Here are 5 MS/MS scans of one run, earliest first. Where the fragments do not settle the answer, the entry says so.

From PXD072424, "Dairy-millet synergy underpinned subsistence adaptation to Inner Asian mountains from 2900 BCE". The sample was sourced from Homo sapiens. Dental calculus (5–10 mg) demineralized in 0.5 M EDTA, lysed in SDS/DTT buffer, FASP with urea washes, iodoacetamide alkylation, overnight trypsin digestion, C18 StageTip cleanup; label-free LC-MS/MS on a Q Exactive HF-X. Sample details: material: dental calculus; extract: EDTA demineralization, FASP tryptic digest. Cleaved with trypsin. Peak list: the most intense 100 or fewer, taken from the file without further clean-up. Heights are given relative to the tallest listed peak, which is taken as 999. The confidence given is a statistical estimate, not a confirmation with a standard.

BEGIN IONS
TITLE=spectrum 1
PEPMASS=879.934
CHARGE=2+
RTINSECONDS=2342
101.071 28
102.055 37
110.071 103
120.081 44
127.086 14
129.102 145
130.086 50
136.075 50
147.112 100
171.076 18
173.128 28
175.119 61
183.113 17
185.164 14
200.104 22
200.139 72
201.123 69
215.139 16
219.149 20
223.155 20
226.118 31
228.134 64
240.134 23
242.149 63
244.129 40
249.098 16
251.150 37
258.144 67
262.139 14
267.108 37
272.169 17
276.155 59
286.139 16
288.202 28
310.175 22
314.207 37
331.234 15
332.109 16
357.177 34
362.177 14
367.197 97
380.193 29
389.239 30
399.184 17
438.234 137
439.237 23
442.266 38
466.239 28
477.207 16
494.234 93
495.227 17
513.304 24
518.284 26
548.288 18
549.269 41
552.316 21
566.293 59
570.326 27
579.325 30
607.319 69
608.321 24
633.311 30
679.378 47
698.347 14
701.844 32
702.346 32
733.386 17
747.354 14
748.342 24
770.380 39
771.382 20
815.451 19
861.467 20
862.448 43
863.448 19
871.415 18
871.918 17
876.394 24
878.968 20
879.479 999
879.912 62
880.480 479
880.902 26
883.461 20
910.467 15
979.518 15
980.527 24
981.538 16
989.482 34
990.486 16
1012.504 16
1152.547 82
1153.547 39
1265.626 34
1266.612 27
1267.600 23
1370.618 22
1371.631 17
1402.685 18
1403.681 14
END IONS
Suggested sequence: NLEHLYLQ(deam)NN(deam)EIEK, toss-up, 50% / NLEHLYLQN(deam)N(deam)EIEK, toss-up, 40%
The site of the modification is ambiguous.
Fragment annotation (best match): 147.112 y1; 276.155 y2; 389.239 y3; 518.284 y4; 633.311 y5; 747.354 y6; 876.394 y7; 989.482 y8; 1152.547 y9; 1265.626 y10; 1402.685 y11; 701.844 y11(2+); 228.134 b2; 357.177 b3; 494.234 b4; 607.319 b5; 770.380 b6; 883.461 b7; 1012.504 b8; 1370.618 b11; 129.102 y1-H2O; 130.086 y1-NH3; 258.144 y2-H2O; 477.207 b4-NH3; 200.139 a2; 466.239 a4; 579.325 a5; 871.415 p-NH3(2+); 380.193 int LEH; 102.055 immonium E; 110.071 immonium H; 136.075 immonium Y; 608.321 b5+i; 702.346 y11(2+)+i; 771.382 b6+i; 871.918 p-NH3(2+)+i; 990.486 y8+i; 1153.547 y9+i; 1371.631 b11+i; 1403.681 y11+i

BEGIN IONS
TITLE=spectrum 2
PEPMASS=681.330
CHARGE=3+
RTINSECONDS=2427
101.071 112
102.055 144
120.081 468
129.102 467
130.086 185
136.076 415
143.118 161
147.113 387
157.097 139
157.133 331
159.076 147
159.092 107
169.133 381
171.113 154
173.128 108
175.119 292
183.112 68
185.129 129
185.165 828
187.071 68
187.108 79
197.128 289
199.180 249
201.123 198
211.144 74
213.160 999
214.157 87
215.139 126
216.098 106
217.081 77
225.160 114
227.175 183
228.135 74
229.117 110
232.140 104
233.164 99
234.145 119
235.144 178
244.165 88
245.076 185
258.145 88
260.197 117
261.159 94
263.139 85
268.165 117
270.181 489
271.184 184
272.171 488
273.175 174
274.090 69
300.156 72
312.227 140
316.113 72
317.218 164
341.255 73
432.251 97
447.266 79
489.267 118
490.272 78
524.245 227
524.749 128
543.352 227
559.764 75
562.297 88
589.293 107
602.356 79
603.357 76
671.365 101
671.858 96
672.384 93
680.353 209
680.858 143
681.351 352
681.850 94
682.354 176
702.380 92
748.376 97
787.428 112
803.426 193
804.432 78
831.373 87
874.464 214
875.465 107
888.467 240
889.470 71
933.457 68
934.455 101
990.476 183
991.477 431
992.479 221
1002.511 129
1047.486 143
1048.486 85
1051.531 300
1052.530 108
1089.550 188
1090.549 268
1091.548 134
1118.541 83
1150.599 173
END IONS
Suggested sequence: AIPVAQ(deam)DLN(deam)APSDWDSRGK, likely, 70% / AIPVAQDLN(deam)APSDWDSRGK picked at isotope +1, long shot, 10%
A deamidated peptide is hard to tell from a heavier isotope of the unmodified one.
Fragment annotation (best match): 147.113 y1; 447.266 y4; 562.297 y5; 748.376 y6; 1047.486 y9; 524.245 y9(2+); 559.764 y10(2+); 831.373 y15(2+); 185.129 b2; 129.102 y1-H2O; 130.086 y1-NH3; 187.108 y2-NH3; 157.133 a2; 159.092 immonium W; 524.749 y9(2+)+i; 1048.486 y9+i

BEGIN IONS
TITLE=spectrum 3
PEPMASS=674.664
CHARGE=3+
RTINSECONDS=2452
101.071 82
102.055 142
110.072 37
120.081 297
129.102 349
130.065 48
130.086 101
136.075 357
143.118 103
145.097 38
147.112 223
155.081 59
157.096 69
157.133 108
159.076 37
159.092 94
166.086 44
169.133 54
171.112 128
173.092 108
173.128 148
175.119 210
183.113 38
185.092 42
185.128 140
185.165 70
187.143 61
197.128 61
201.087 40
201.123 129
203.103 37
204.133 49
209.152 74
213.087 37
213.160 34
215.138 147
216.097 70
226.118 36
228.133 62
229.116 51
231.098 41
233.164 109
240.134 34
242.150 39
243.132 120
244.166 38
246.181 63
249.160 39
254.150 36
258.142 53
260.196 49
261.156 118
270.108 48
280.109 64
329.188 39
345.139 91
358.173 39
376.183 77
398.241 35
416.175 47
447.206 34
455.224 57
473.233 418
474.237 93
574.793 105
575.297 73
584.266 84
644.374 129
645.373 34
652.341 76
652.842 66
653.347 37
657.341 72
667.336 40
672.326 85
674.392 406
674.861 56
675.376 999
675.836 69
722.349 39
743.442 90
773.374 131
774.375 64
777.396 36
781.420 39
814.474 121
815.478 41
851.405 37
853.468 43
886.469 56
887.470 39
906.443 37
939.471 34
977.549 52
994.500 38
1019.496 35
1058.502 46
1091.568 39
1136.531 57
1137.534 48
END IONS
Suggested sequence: IAYKN(deam)WETEITAQPDGGK, very likely, 95%
Fragment annotation: 147.112 y1; 204.133 y2; 261.156 y3; 376.183 y4; 473.233 y5; 672.326 y7; 773.374 y8; 886.469 y9; 185.128 b2; 777.396 b6; 906.443 b7; 1136.531 b9; 129.102 y1-H2O; 130.086 y1-NH3; 358.173 y4-H2O; 455.224 y5-H2O; 584.266 y6-NH3; 157.133 a2; 270.108 int PDG; 101.071 immonium Q; 102.055 immonium E; 136.075 immonium Y; 159.092 immonium W; 474.237 y5+i; 774.375 y8+i; 887.470 y9+i; 1137.534 b9+i

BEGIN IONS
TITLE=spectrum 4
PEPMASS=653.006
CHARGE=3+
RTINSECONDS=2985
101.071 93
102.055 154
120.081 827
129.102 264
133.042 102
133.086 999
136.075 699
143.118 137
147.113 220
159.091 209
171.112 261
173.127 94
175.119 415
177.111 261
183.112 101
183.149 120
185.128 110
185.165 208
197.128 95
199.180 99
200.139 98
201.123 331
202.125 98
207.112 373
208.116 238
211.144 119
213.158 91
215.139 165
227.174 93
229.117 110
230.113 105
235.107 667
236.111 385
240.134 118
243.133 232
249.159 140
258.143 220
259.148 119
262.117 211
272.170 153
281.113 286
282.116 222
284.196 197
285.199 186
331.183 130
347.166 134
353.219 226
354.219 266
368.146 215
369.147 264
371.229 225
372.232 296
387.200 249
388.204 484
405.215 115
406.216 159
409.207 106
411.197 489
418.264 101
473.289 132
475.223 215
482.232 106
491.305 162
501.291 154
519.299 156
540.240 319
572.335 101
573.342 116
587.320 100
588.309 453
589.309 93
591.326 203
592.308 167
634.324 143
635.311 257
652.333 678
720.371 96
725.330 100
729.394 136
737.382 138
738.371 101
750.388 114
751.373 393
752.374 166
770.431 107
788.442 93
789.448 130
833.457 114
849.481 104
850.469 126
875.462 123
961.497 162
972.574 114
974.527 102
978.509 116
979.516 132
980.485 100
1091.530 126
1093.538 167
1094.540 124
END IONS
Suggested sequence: IPPVNTN(deam)LENLYLQGN(deam)R, likely, 65% / IPPVN(deam)TNLENLYLQGN(deam)R, long shot, 30%
The site of the modification is ambiguous.
Fragment annotation (best match): 175.119 y1; 347.166 y3; 475.223 y4; 588.309 y5; 751.373 y6; 978.509 y8; 211.144 b2; 737.382 b7; 850.469 b8; 979.516 b9; 1093.538 b10; 961.497 b9-H2O; 183.149 a2; 101.071 immonium Q; 102.055 immonium E; 136.075 immonium Y; 589.309 y5+i; 752.374 y6+i; 1094.540 b10+i

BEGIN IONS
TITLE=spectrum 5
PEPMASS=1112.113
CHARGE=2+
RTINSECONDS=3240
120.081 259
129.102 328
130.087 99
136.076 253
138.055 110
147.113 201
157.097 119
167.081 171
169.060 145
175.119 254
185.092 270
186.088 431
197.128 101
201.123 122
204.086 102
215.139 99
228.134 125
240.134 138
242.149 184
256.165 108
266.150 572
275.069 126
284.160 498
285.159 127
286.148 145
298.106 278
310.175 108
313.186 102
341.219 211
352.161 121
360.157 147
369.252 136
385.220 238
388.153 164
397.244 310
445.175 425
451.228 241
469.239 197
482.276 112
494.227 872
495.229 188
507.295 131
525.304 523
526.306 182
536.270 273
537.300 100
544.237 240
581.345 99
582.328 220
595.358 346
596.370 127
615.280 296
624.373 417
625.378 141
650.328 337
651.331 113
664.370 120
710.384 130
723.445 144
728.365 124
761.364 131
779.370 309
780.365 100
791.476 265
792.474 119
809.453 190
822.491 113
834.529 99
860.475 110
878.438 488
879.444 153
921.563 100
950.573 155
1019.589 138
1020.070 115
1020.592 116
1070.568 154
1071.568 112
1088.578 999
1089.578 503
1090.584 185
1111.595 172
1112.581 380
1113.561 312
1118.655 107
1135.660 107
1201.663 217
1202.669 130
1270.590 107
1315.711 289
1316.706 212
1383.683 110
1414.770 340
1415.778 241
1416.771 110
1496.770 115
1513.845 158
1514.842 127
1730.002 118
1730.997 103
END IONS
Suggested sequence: GQPSVLQVVNLPIVERPVC(triox)K, very likely, 90%
Fragment annotation: 147.113 y1; 298.106 y2; 494.227 y4; 650.328 y5; 779.370 y6; 878.438 y7; 1088.578 y9; 1201.663 y10; 1315.711 y11; 1414.770 y12; 1513.845 y13; 1019.589 y18(2+); 186.088 b2; 469.239 b5; 582.328 b6; 710.384 b7; 809.453 b8; 1135.660 b11; 1730.002 b16; 129.102 y1-H2O; 130.087 y1-NH3; 761.364 y6-H2O; 1070.568 y9-H2O; 169.060 b2-NH3; 352.161 b4-H2O; 451.228 b5-H2O; 266.150 int PSV-H2O; 284.160 int PSV; 313.186 int VVN; 341.219 int VLQ; 385.220 int VER; 397.244 int PSVL; 482.276 int VERP; 525.304 int PSVLQ; 595.358 int PIVER; 624.373 int PSVLQV; 495.229 y4+i; 526.306 int PSVLQ+i; 625.378 int PSVLQV+i; 651.331 y5+i; 879.444 y7+i; 1071.568 y9-H2O+i; 1089.578 y9+i; 1090.584 y9+2i; 1202.669 y10+i; 1316.706 y11+i; 1415.778 y12+i; 1416.771 y12+2i; 1514.842 y13+i; 1730.997 b16+i